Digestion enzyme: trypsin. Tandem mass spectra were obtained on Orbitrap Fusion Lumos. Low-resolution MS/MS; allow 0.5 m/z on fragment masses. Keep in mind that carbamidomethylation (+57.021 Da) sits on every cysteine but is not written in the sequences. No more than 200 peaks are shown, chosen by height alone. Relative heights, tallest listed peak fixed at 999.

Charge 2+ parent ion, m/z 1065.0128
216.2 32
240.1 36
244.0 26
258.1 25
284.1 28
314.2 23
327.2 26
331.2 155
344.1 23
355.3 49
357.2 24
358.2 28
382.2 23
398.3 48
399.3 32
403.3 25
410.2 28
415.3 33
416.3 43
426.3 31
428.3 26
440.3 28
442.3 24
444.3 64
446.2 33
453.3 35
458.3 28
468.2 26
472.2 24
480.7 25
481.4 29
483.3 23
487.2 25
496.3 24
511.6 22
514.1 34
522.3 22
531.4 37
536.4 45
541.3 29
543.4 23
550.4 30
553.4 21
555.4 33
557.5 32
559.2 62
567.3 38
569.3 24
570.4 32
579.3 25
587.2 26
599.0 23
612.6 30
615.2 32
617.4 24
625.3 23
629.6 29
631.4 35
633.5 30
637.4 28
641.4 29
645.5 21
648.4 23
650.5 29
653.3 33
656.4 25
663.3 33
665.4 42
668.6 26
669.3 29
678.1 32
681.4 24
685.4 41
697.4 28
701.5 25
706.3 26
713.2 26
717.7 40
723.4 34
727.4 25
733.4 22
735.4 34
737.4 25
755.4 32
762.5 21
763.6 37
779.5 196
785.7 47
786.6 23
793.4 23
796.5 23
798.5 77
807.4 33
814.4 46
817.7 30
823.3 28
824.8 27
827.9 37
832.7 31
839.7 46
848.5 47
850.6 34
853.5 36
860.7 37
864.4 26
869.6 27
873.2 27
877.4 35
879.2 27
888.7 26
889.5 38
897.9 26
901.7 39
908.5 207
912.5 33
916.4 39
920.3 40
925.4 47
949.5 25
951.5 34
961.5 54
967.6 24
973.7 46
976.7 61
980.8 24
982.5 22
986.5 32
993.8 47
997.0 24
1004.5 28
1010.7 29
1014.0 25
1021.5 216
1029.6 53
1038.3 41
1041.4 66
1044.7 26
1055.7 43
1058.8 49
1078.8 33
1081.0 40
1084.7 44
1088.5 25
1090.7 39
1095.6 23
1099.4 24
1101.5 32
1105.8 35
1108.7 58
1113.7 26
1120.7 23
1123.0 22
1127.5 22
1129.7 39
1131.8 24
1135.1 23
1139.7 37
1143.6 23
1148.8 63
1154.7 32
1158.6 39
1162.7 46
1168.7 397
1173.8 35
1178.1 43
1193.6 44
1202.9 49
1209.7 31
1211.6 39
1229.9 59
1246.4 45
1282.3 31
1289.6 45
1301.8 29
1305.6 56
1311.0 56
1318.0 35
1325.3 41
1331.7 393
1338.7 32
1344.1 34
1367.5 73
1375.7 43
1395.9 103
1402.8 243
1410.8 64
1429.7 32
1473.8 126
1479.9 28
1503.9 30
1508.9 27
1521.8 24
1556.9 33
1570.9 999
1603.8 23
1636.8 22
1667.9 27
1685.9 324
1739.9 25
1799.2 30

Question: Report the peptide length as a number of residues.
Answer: The peptide has 20 residues.

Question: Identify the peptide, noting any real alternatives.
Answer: SGADIDPAAYFIEGGELFTR
Est. probability: 0.99
Not ruled out: none in contention

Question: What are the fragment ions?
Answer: 1570.9 y14, 1168.7 y10, 1331.7 y11, 1685.9 y15, 1402.8 y12, 1021.5 y9, 908.5 y8, 779.5 y7, 331.2 b4, 1473.8 y13, 798.5 b9, 444.3 b5, 559.2 b6, 961.5 b10, 536.4 y4, 416.3 a5, 665.4 y5, 216.2 b3, 426.3 b5-H2O, 541.3 b6-H2O, 1667.9 y15-H2O, 727.4 b8, 656.4 b7

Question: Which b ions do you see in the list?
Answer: b3, b4, b5, b6, b7, b8, b9 and b10.

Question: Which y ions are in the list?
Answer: y4, y5, y7, y8, y9, y10, y11, y12, y13, y14 and y15.

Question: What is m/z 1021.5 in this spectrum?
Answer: It is y9 at m/z 1021.5: the last 9 residues (IEGGELFTR), charge 1+.